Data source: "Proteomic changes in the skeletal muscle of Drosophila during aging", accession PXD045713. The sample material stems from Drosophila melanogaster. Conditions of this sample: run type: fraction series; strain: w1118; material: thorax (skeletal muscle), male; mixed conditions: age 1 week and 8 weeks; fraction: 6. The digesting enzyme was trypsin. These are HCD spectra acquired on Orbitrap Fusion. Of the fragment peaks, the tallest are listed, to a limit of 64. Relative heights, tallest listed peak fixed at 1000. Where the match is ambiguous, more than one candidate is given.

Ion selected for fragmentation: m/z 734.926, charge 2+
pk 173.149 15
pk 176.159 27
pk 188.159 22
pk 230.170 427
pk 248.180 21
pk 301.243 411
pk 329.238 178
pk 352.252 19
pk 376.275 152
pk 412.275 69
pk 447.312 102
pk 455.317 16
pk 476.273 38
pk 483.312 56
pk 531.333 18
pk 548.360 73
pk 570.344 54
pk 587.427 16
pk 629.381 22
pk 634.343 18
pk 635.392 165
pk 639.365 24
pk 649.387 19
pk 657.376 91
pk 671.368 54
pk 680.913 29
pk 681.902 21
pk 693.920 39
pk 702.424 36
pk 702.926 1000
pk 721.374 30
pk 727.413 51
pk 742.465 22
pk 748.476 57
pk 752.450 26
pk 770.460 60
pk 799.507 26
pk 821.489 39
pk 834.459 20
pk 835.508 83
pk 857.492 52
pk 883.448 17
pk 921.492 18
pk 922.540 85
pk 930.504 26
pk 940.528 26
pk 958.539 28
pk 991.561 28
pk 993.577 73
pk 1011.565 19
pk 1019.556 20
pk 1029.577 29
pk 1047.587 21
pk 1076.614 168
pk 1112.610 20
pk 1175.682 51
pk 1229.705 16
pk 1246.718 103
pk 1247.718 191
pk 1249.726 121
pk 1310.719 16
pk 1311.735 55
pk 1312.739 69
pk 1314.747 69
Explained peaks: 376.275: y1 +K(tmt); 447.312: y2 +A; 548.360: y3 +T; 635.392: y4 +S; 748.476: y5 +I; 835.508: y6 +S; 922.540: y7 +S; 993.577: y8 +A; 329.238: b1 +(tmt)-V; 476.273: b2 +M(ox); 634.343: b4 +AS; 721.374: b5 +S; 834.459: b6 +I; 921.492: b7 +S; 531.333: y3-NH3; 1076.614: y9-CH4SO; 412.275: b2-CH4SO; 483.312: b3-CH4SO; 570.344: b4-CH4SO; 657.376: b5-CH4SO; 770.460: b6-CH4SO; 857.492: b7-CH4SO; 958.539: b8-CH4SO; 1029.577: b9-CH4SO; 301.243: a1; 702.926: parent-CH4SO^2+; 230.170: whole tag
Possible peptides:
* (tmt)-VM(ox)ASSISTAK(tmt) 99%
PTMs: a TMT 6/10/11-plex tag on the N-terminus, oxidation on M2 and a TMT 6/10/11-plex tag on K10
Theoretical neutral mass: 1467.8373 Da
Explained intensity: 72%
Backbone bonds with an ion: 9 of 9
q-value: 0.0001
Protein match: 3'(2'),5'-bisphosphate nucleotidase 1 (Dmel\CG7789, Q9VAG9)
Protein positions: 11-20
Measured neutral mass: 1467.837 Da
Residues the ladder does not order: none